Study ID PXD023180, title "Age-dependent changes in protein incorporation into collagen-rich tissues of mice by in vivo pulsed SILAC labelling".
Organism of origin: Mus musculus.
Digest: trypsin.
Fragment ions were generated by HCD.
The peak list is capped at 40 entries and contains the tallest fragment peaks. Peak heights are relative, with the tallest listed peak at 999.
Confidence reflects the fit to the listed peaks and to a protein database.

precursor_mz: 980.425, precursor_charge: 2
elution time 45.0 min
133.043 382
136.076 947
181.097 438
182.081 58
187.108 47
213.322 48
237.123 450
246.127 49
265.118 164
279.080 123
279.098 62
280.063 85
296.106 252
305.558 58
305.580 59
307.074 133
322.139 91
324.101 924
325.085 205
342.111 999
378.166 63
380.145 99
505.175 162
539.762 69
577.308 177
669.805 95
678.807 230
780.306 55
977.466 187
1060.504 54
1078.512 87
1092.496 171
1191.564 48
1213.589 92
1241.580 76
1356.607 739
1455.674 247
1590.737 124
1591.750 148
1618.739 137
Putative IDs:
- TYGVRPSSETYDVYC[+57.0215]Y [secure]
Modifications: carbamidomethylation on C15
Theoretical neutral mass: 1958.8356 Da
Intensity explained: 79%
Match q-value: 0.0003
Organism: Mus musculus
Neutral mass: 1958.835 Da
Order not fixed by the main ion series: T1-Y2, V4-R5, P6-E9
Peak labels: y2 at 342.111; imm(Y) at 136.076; y2-H2O at 324.101; b12 at 1356.607; a2 at 237.123; imm(C(cam)) at 133.043; b13 at 1455.674; b12++ at 678.807; b9 at 977.466; b5 at 577.308; b2 at 265.118; y3 at 505.175; a14 M+1 at 1591.750; b14 at 1618.739; a14 at 1590.737; TYD internal at 380.145; b12-H2O++ at 669.805; a11 at 1213.589; b3 at 322.139; b10 at 1078.512; b11 at 1241.580; b10++ at 539.762; YDV internal at 378.166; YD internal at 279.098; y1 at 182.081; b10-H2O at 1060.504